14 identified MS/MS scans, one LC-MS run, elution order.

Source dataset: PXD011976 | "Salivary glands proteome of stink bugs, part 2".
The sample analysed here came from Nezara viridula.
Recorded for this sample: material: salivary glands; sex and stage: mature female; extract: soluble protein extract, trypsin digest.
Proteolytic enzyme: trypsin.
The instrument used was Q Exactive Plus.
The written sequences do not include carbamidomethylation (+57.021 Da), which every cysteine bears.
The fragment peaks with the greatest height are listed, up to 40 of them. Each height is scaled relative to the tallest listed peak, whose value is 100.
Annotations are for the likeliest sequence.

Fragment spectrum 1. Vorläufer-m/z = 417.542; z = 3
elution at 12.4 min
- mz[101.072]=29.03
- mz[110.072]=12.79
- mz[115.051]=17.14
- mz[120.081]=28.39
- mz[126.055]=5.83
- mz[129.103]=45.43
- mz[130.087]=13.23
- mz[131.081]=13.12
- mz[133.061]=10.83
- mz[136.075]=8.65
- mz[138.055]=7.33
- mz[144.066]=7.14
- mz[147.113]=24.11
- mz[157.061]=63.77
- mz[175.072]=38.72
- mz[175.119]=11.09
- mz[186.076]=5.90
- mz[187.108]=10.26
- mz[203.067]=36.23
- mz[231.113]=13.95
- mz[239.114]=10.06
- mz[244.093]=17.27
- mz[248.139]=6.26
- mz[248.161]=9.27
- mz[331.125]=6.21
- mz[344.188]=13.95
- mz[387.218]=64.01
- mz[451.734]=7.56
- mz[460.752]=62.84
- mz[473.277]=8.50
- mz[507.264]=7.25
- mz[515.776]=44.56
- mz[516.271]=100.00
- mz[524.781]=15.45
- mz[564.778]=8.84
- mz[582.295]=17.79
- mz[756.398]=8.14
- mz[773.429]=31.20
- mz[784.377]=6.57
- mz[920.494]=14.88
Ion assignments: y9-NH3++ (516.27); y7++ (387.22); y8++ (460.75); y1-H2O (129.10); y9-H2O++ (515.78); a2 (175.07); b2 (203.07); y7 (773.43); imm. Q (101.07); imm. F (120.08); y1 (147.11); y10++ (582.30); internal DQ (244.09); y9++ (524.78); y8 (920.49); y1-NH3 (130.09); y2 (248.16); y4 (473.28); y7-NH3 (756.40); b3 (331.13)
Candidates:
1) SDQFGSRPQTK [very strong]
Chemical formula: C52H83N17O19; Source protein: Troponin T (NEZAVI_LOCUS3677, A0A9P0ED68); Order not shown by the fragments: G5-R7, P8-Q9

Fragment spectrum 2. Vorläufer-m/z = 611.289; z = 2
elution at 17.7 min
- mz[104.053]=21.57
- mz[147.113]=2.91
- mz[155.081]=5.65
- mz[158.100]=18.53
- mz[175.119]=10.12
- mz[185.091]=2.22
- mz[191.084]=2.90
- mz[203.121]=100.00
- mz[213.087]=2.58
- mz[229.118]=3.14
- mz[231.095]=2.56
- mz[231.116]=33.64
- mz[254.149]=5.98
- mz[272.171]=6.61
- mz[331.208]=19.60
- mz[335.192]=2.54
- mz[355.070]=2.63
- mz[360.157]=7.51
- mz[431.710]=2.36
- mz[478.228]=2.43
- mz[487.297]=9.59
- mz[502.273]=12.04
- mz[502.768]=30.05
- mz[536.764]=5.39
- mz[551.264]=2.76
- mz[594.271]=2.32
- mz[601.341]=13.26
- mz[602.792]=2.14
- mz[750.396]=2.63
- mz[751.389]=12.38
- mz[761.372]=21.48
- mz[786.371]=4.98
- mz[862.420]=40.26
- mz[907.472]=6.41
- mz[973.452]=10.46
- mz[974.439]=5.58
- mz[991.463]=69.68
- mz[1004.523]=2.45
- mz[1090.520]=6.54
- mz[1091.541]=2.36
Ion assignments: a2 (203.12); y9 (991.46); y8 (862.42); b2 (231.12); imm. M (104.05); y7 (761.37); y3 (331.21); y6 (601.34); y9-H2O (973.45); y1 (175.12); y5 (487.30); b3 (360.16); y10 (1090.52); y9-NH3 (974.44); y10-H2O++ (536.76); internal VE (229.12); internal ET-H2O (213.09); internal ET (231.10); y8++ (431.71)
Candidates:
1) MVETCNGVGVR [very strong]
Chemical formula: C48H84N16O17S2; Order not shown by the fragments: G7-V8, G9-V10

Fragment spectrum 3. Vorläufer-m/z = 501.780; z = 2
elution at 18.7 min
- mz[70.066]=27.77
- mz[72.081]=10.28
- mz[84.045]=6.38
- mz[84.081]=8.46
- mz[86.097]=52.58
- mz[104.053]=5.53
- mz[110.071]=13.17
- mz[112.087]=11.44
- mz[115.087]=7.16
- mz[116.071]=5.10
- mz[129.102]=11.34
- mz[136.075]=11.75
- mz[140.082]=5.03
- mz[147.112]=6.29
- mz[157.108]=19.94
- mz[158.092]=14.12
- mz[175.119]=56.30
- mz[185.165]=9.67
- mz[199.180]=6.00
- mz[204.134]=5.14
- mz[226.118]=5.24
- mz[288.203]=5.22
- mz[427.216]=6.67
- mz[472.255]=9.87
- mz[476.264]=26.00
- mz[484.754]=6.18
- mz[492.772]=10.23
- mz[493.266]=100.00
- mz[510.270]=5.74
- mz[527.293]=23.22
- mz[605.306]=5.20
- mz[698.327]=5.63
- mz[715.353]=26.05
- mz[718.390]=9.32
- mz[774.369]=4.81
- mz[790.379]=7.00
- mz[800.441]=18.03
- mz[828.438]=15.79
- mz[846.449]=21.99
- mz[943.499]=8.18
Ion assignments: precursor-NH3++ (493.27); y1 (175.12); imm. L/I (86.10); b6 (715.35); y4 (476.26); b4 (527.29); y7 (846.45); y1-H2O (157.11); a7 (800.44); b7 (828.44); y1-NH3 (158.09); imm. R-NH3 (112.09); precursor-H2O++ (492.77); y6 (718.39); imm. E-H2O (84.05); b4-NH3 (510.27); b6-NH3 (698.33); imm. M (104.05); y2 (288.20); y5 (605.31)
Candidates:
1) RQLEMGIR [very strong]
Chemical formula: C41H75N15O12S; Source protein: Uncharacterized protein (NEZAVI_LOCUS3164, A0A9P0E7K1); Order not shown by the fragments: M5-G6

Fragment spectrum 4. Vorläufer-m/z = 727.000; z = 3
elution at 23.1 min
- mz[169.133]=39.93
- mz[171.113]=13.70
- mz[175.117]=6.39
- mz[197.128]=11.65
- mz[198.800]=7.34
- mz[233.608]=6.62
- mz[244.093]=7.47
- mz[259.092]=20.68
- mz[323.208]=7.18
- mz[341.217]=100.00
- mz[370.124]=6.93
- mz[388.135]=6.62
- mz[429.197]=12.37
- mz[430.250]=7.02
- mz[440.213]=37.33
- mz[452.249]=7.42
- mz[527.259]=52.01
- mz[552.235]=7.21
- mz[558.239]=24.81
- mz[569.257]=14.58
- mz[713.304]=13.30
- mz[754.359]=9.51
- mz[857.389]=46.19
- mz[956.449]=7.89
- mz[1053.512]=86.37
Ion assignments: y3 (341.22); y9 (1053.51); y9++ (527.26); y7 (857.39); internal PV-CO (169.13); internal PVQD (440.21); b5 (558.24); internal EE (259.09); internal PVQDE (569.26); b2 (171.11); b4 (429.20); internal PV (197.13); b7 (754.36); y8 (956.45); internal QD (244.09); y4-H2O (452.25); y3-H2O (323.21); internal EEE-H2O (370.12); internal EEE (388.14)
Candidates:
1) AVEEEPVQDEPVEEEEPPK [strong]
Chemical formula: C93H143N21O39; Source protein: Nucleolar protein 56 (NEZAVI_LOCUS13215, A0A9P0HMM5); Order not shown by the fragments: A1-V2, P6-V7, Q8-E10, P17-K19

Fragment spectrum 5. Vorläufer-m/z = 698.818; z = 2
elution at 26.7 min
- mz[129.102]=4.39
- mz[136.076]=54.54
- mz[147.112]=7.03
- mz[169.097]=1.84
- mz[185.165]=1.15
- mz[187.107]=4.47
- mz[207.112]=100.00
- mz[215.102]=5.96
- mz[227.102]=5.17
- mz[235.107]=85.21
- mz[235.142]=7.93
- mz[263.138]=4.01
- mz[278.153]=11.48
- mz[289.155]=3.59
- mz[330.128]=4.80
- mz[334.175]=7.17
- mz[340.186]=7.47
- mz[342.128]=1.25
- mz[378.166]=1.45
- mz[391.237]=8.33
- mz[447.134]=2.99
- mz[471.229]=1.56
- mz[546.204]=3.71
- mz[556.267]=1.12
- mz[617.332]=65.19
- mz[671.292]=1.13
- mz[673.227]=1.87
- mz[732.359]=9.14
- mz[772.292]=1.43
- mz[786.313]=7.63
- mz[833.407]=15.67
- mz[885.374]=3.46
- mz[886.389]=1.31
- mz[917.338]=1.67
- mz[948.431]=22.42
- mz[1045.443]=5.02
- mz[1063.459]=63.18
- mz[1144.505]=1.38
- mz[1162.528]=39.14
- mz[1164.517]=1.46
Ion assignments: a2 (207.11); b2 (235.11); y5 (617.33); y9 (1063.46); imm. Y (136.08); y10 (1162.53); y8 (948.43); y7 (833.41); y2 (278.15); y6 (732.36); y3 (391.24); internal YV-CO (235.14); internal PEI (340.19); b3 (334.18); y1 (147.11); internal VD (215.10); internal PE (227.10); y9-H2O (1045.44); internal VDD (330.13); internal VD-CO (187.11); y1-H2O (129.10); internal YV (263.14); internal DDTD (447.13); internal PEIM (471.23); internal YVD (378.17); internal DPE (342.13)
Candidates:
1) AYVDDTDPEIMK [very strong]
Chemical formula: C60H93N13O23S; Source protein: Prolyl-tRNA synthetase (NEZAVI_LOCUS3256, A0A9P0H018); Order not shown by the fragments: A1-Y2, P8-E9

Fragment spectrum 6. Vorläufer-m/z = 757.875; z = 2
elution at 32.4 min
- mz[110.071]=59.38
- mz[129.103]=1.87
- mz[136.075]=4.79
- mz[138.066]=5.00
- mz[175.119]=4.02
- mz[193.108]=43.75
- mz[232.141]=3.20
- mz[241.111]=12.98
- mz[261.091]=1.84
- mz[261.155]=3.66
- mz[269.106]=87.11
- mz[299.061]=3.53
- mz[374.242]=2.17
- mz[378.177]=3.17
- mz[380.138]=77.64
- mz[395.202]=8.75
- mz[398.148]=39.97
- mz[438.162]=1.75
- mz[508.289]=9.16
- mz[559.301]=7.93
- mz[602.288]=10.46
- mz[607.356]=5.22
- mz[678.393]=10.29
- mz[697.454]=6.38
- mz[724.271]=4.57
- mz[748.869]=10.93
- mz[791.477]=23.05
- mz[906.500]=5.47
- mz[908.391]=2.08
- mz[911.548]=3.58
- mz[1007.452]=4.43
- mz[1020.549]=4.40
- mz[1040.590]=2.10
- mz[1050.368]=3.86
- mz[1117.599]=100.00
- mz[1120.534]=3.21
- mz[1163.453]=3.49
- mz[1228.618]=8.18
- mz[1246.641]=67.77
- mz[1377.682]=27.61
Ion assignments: y10 (1117.60); b2 (269.11); b3-H2O (380.14); y11 (1246.64); imm. H (110.07); b3 (398.15); y12 (1377.68); y7 (791.48); a2 (241.11); precursor-H2O++ (748.87); y6 (678.39); y4 (508.29); y3 (395.20); y10++ (559.30); y8 (906.50); y5 (607.36); imm. Y (136.08); b6 (724.27); b9 (1007.45); y9 (1020.55); y1 (175.12); y2 (232.14); y3-NH3 (378.18); b8 (908.39); internal ME (261.09)
Candidates:
1) HMEPNDLAVIYGR [very strong]
Chemical formula: C66H103N19O20S; Source protein: alpha-amylase (NEZAVI_LOCUS2885, A0A9P0EDS8); Order not shown by the fragments: none

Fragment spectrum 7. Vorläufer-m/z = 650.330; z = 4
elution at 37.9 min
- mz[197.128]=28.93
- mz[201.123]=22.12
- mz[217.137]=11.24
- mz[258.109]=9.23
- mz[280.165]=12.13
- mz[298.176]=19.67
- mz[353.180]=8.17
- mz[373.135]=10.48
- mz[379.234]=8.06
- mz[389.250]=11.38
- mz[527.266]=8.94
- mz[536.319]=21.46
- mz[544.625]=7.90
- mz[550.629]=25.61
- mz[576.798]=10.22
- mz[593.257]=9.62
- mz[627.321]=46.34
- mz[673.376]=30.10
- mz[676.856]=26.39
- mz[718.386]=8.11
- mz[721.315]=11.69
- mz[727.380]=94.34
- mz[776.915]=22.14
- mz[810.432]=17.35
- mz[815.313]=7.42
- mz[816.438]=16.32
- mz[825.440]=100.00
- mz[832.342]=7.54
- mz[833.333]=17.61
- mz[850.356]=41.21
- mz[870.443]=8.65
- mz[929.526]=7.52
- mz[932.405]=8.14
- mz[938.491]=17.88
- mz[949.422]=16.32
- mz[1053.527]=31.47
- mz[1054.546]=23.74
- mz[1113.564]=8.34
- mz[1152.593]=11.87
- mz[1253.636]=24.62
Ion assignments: y14++ (825.44); y12++ (727.38); y10++ (627.32); b7 (850.36); y8 (1053.53); y5 (673.38); internal VP (197.13); y11++ (676.86); y14+++ (550.63); y10 (1253.64); y13++ (776.92); b2 (201.12); y4 (536.32); internal PVT (298.18); y7 (938.49); b7-NH3 (833.33); y6 (810.43); y14-H2O++ (816.44); b8 (949.42); internal PVT-H2O (280.17); y9 (1152.59); b6 (721.32); y3 (389.25); internal DQE (373.14); y9++ (576.80); b5 (593.26); internal QE (258.11); y8++ (527.27); b8-NH3 (932.41); b7-H2O (832.34)
Candidates:
1) LSNYDQEVPVTVTVDQHHFTIR [very strong]
Chemical formula: C115H176N32O37; Source protein: Carbonic anhydrase (NEZAVI_LOCUS622, A0A9P0E6A7); Order not shown by the fragments: L1-S2, N3-D5, T20-R22

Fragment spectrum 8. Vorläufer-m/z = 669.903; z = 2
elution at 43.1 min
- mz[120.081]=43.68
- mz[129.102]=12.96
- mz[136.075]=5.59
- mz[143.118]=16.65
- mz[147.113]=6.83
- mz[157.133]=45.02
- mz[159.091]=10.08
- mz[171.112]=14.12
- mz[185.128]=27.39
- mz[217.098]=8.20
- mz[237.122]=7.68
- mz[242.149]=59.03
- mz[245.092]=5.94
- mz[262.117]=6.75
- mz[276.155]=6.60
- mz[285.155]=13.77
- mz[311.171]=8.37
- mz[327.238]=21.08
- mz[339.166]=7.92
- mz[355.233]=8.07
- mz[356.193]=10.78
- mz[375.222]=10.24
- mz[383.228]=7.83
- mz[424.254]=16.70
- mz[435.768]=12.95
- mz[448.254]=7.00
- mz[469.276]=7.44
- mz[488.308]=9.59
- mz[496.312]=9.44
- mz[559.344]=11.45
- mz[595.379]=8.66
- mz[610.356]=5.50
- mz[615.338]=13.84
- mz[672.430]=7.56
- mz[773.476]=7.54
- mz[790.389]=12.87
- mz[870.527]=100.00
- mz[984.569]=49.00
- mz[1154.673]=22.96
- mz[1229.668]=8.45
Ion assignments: y8 (870.53); b3 (242.15); y9 (984.57); a2 (157.13); b2 (185.13); y11 (1154.67); a4 (327.24); internal LG-CO (143.12); internal LG (171.11); internal GLN (285.16); y1-H2O (129.10); y8++ (435.77); y5 (559.34); y3 (375.22); y4 (488.31); internal PTLAL (496.31); internal PTLALV (595.38); b4 (355.23); internal PTLA (383.23); y6 (672.43); y7 (773.48); b5 (469.28); y1 (147.11); y2 (276.16)
Candidates:
1) ALGLNPTLALVEK [very strong]
Chemical formula: C61H107N15O18; Source protein: Myosin light chain alkali (NEZAVI_LOCUS14005, A0A9P0HQJ9); Order not shown by the fragments: A1-L2

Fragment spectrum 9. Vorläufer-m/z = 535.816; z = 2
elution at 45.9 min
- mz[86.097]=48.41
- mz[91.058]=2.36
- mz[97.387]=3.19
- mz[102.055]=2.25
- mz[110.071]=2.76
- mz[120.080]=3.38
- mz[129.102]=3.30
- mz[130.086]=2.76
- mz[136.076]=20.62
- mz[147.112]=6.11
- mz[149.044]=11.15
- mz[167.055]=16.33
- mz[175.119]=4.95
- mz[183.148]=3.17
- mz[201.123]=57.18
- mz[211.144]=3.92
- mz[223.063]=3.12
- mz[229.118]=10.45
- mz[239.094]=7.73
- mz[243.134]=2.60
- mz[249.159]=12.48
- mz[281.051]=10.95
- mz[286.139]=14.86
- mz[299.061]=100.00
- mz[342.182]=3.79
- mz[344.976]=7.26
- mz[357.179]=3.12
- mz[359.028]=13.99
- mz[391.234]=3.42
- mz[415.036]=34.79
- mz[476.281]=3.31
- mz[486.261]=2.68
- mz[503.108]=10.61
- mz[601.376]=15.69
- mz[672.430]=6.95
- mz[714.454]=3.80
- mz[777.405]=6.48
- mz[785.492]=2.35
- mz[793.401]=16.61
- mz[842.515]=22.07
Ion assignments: a2 (201.12); imm. L/I (86.10); y8 (842.52); y5 (601.38); b3 (286.14); b2 (229.12); y1 (147.11); y6 (714.45); internal PIM (342.18); y3 (391.23); y1-H2O (129.10); b4 (357.18); y1-NH3 (130.09); y7 (785.49)
Candidates:
1) DLGALPIMIK [very strong]
Chemical formula: C49H87N11O13S; Source protein: DNA-directed RNA polymerase subunit beta (NEZAVI_LOCUS15285, A0A9P0MWH8); Order not shown by the fragments: D1-L2, P6-I7, M8-I9

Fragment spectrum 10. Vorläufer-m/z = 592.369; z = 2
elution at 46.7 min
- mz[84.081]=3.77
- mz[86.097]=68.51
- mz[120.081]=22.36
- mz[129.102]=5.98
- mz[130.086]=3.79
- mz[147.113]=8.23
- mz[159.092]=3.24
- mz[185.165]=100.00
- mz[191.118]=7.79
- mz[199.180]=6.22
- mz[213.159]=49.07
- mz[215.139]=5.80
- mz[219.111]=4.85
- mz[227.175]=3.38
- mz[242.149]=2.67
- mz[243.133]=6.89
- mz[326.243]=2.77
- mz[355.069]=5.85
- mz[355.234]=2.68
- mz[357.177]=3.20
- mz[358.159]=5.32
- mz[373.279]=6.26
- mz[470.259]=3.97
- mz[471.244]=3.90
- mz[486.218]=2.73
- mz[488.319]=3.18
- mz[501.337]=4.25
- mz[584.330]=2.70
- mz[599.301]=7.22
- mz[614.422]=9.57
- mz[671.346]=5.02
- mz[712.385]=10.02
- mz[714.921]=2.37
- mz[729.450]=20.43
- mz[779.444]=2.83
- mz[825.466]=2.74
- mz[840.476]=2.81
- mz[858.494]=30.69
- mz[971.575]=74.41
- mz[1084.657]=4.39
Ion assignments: a2 (185.17); y8 (971.58); imm. L/I (86.10); b2 (213.16); y7 (858.49); y6 (729.45); y5 (614.42); y1 (147.11); internal LE (243.13); y3 (373.28); internal IL-CO (199.18); y1-H2O (129.10); internal LE-CO (215.14); internal LED (358.16); y9 (1084.66); y4 (501.34); internal DLQL (470.26); internal ILED (471.24); y1-NH3 (130.09); imm. K-NH3 (84.08); internal IL (227.18); internal DLQ (357.18); y7-H2O (840.48); b3 (326.24); internal EDLQ (486.22); internal LQL (355.23); internal LQ (242.15)
Candidates:
1) VILEDLQLLK [very strong]
Chemical formula: C55H98N12O16; Source protein: Prolyl-tRNA synthetase (NEZAVI_LOCUS3256, A0A9P0H018); Order not shown by the fragments: none

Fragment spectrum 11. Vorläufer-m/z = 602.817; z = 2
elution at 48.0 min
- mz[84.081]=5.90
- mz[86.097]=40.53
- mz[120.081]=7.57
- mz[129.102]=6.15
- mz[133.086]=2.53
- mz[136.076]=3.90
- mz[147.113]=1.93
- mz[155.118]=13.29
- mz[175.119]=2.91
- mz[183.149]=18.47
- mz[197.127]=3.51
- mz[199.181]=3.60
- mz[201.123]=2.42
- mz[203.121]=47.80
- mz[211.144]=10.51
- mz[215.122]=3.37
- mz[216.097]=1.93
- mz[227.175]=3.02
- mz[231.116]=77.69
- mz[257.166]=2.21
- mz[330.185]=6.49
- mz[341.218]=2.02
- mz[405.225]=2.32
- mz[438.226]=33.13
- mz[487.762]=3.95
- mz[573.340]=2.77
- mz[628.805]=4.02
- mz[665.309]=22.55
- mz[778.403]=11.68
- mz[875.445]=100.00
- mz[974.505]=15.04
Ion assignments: y7 (875.45); b2 (231.12); a2 (203.12); imm. L/I (86.10); y7++ (438.23); y5 (665.31); internal PI-CO (183.15); y8 (974.51); y6 (778.40); internal PI (211.14); b3 (330.19); y8++ (487.76); internal VP (197.13); y1 (175.12); y3 (405.23)
Candidates:
1) VMVPIMEMVR [strong]
Chemical formula: C52H93N13O13S3; Order not shown by the fragments: V1-M2, M6-E7, M8-V9

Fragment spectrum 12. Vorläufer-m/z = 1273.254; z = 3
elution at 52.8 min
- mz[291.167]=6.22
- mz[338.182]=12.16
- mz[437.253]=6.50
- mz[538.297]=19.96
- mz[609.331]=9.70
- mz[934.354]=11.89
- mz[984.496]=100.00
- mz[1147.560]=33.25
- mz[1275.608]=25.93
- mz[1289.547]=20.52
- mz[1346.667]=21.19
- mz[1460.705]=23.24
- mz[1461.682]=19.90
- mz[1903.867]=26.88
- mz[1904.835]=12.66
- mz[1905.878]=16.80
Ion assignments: y8 (984.50); y9 (1147.56); y17 (1903.87); y10 (1275.61); y12 (1460.71); y11 (1346.67); b11 (1289.55); y4 (538.30); y2 (338.18); b8 (934.35); y5 (609.33); y3 (437.25)
Candidates:
1) ATTCPCGWINQPTTNVIGGDDVNAQYPFMATVYR [strong]
Chemical formula: C166H249N45O53S3; Source protein: Peptidase S1 domain-containing protein (NEZAVI_LOCUS10967, A0A9P0HGG3); Order not shown by the fragments: A1-W8, I9-Q11, P12-I17, G18-V22, P27-M29, Y33-R34

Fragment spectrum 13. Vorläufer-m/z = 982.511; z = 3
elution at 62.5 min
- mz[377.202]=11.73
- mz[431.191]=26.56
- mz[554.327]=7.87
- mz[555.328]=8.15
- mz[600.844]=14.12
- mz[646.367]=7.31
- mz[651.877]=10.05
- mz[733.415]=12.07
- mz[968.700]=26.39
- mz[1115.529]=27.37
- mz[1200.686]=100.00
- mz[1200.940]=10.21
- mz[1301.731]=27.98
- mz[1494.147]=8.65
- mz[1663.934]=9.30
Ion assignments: y12 (1200.69); y13 (1301.73); b10 (1115.53); internal PAFD (431.19); y12++ (600.84); y7 (733.42); y3 (377.20); b6 (554.33); y6 (646.37)
Candidates:
1) IAAQGITCWNPAFDVTPGSLISGIVTEK [strong]
Chemical formula: C132H209N33O41S; Source protein: Methylthioribose-1-phosphate isomerase (NEZAVI_LOCUS12527, A0A9P0HLR1); Order not shown by the fragments: I1-I6, T7-N10, P11-V15, P17-I21, G23-V25, T26-K28

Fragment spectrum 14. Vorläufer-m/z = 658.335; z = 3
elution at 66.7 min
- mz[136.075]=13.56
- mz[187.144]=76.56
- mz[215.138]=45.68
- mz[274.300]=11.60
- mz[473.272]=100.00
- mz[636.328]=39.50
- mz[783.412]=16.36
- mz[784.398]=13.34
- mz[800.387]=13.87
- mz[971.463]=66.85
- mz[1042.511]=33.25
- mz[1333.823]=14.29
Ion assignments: y4 (473.27); a2 (187.14); y8 (971.46); b2 (215.14); y5 (636.33); y9 (1042.51); y6 (783.41); b8-H2O (800.39); imm. Y (136.08)
Candidates:
1) TLMSALSNLAGMFYPTQK [strong]
Chemical formula: C88H141N21O26S2; Source protein: acid phosphatase (NEZAVI_LOCUS8492, A0A9P0MQG2); Order not shown by the fragments: T1-L2, M3-L9, G11-M12, P15-K18